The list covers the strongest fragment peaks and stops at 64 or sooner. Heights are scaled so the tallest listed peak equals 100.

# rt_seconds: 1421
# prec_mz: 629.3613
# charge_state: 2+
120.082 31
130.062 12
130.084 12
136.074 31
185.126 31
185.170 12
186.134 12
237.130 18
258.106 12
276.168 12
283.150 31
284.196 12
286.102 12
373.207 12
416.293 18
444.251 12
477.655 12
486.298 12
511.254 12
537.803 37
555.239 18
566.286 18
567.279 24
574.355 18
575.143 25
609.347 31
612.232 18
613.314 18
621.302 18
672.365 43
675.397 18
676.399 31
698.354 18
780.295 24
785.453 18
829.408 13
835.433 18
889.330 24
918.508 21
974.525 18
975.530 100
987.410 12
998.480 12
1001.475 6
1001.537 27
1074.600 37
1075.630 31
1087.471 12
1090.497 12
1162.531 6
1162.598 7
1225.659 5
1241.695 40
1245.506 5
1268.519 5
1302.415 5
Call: ALVGNQTGTGIVK
P(correct): 0.90
Other contenders: none found
Formula: C54H96N16O18
Monoisotopic mass: 1256.7089 Da
Bond coverage: 5 of 12
Observed mass: 1256.708 Da
Order not shown by the fragments: A1-L2, G4-Q6, G8-T9, G10-K13
Annotated peaks: 130.084 -> y1-NH3, 185.126 -> b2, 284.196 -> b3, 416.293 -> y4, 566.286 -> b6-NH3, 574.355 -> y6, 675.397 -> y7, 785.453 -> y8-H2O, 974.525 -> y10

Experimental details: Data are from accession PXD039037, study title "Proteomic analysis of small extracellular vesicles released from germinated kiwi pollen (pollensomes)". The sample material stems from Actinidia chinensis. Conditions of this sample: material: extracellular vesicles from pollen; treatment: germinated pollen; medium: germination medium (10% sucrose, boric acid, calcium nitrate). Protein cleavage by trypsin. The mass spectrometer was TripleTOF 6600.